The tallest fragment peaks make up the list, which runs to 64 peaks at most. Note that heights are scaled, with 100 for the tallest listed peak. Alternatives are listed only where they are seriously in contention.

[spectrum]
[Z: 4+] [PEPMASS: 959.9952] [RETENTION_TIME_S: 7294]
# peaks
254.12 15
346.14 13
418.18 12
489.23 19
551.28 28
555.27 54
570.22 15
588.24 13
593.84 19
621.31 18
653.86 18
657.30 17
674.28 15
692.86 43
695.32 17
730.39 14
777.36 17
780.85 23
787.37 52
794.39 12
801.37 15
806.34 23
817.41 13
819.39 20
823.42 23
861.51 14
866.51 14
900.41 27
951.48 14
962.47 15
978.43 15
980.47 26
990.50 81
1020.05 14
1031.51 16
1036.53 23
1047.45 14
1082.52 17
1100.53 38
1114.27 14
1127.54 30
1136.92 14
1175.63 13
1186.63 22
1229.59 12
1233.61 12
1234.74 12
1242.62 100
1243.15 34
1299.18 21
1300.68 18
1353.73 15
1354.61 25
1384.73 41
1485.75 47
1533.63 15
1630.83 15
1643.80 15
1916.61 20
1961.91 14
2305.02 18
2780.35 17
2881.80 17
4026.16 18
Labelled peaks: no assignments
Putative peptide: unassigned
Observed mass: 3835.952 Da

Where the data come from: The sample material stems from Homo sapiens. Experimental condition: material: esophageal biopsy. Proteins were cut into peptides with trypsin. Measurements were performed with timsTOF Pro 2 as the instrument.